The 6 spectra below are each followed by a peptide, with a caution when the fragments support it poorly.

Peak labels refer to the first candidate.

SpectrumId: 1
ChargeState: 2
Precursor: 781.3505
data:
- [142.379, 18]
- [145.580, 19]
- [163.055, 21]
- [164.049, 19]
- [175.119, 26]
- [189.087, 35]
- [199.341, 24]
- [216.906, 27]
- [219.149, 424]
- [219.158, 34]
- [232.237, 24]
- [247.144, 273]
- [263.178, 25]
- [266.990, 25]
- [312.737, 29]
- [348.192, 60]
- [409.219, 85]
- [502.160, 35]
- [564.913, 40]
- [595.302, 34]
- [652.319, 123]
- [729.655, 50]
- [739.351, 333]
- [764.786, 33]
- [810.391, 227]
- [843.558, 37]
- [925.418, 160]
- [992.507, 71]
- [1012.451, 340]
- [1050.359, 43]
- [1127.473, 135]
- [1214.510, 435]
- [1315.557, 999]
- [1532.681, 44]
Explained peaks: y1 at 175.119 | y3 at 409.219 | y4 at 595.302 | y5 at 652.319 | y6 at 739.351 | y7 at 810.391 | y8 at 925.418 | y9 at 1012.451 | y10 at 1127.473 | y11 at 1214.510 | y12 at 1315.557 | b2 at 247.144 | b3 at 348.192 | a2 at 219.149 | TS internal at 189.087
Top candidate: VFTSDSDASGWAYR, 0.99
Protein's organism: Mus musculus

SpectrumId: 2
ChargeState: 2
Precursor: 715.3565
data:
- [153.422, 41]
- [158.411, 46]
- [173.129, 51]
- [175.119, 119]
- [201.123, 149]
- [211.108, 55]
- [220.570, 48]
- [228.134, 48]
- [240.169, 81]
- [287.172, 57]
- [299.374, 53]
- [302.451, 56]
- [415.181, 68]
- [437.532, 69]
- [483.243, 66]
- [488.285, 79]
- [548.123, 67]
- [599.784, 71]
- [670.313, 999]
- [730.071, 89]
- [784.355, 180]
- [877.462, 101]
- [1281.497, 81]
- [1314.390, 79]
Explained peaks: y1 at 175.119 | y6 at 670.313 | y7 at 784.355 | b2 at 201.123 | a2 at 173.129 | LN internal at 228.134
Top candidate: SLFGQLNPPDADR, 0.90
Protein's organism: Mus musculus

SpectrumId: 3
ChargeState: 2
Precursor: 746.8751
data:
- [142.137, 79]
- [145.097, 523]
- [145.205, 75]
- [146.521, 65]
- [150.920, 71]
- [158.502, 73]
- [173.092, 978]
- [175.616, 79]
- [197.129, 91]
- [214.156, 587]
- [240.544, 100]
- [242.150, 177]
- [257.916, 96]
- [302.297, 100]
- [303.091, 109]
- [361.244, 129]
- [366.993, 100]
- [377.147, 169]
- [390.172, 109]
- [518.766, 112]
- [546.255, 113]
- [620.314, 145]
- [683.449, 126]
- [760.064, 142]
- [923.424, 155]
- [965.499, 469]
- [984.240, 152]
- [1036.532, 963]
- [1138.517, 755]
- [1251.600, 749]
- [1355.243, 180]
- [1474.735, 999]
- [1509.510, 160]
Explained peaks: y5 at 620.314 | y8 at 923.424 | y10 at 1138.517 | y11 at 1251.600 | b2 at 242.150 | a2 at 214.156
Top candidate: QILSQSTDSLNMR, 0.90
Protein's organism: Mus musculus

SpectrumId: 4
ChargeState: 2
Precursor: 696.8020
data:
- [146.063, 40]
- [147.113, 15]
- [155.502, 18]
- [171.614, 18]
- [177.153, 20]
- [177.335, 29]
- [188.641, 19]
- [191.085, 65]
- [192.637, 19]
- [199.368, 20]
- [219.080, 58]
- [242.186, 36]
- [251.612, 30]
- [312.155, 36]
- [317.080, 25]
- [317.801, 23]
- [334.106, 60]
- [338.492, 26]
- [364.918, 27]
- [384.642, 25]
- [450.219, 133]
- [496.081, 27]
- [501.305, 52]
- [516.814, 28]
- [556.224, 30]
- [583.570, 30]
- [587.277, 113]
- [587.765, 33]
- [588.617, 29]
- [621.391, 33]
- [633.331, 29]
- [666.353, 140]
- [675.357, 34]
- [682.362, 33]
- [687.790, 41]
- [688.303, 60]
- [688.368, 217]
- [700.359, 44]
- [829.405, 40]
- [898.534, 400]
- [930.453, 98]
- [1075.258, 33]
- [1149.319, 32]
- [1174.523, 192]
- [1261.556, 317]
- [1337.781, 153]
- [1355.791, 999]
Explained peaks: y1 at 147.113 | y4 at 450.219 | y5 at 587.277 | y6 at 700.359 | y7 at 829.405 | y8 at 930.453 | y10 at 1174.523 | y10^2+ at 587.765 | y11 at 1261.556 | b2 at 219.080 | b3 at 334.106 | a2 at 191.085 | p-H2O^2+ at 687.790
Top candidate: MSDETELHSSEK, 0.99
Protein's organism: Mus musculus

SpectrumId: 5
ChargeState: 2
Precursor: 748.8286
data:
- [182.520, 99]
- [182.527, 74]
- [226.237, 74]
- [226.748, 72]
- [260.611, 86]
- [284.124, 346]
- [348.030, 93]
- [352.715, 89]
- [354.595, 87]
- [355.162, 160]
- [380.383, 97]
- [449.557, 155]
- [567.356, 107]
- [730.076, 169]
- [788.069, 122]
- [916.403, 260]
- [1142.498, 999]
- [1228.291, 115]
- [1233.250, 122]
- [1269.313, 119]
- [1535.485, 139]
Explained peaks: y7 at 916.403 | y9 at 1142.498 | b3 at 284.124 | b4 at 355.162
Top candidate: DPAAPEPEEQEER, 0.90
Protein's organism: Mus musculus

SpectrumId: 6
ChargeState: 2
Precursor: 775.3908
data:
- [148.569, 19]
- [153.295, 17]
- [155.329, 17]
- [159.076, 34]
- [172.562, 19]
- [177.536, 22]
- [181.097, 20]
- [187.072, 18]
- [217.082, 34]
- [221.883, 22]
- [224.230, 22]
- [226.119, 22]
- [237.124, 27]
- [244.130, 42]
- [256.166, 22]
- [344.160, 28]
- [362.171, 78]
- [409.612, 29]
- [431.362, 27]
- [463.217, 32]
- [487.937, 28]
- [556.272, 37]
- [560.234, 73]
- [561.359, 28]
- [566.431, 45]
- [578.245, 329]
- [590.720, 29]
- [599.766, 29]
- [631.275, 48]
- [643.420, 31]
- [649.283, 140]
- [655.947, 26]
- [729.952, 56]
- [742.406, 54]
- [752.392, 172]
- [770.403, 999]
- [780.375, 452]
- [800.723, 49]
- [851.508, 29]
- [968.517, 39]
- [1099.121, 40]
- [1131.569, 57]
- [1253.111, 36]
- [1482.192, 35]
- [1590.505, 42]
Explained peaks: y7 at 780.375 | b7 at 770.403 | b7-H2O at 752.392
Top candidate: QEAGKQKAM[Oxidation]AQSTR, 0.60; else something unlisted, 0.40

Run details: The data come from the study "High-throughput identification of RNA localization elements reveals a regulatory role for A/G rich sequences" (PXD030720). The analysed material came from Mus musculus. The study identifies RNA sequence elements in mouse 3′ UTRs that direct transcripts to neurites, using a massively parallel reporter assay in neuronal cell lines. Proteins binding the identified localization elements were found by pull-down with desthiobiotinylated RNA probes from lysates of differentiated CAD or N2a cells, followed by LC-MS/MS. Desthiobiotinylated in vitro transcribed RNA probes on streptavidin beads incubated with differentiated CAD or N2a cell lysate; eluates TCA-precipitated, microwave-assisted trypsin digestion; nanoAcquity UPLC with Q Exactive, HCD; MaxQuant label-free. Enzymatic digestion was performed using trypsin. Mass spectrometer: Q Exactive HF. Fragment m/z values are singly charged equivalents where a charge could be assigned, and as recorded otherwise.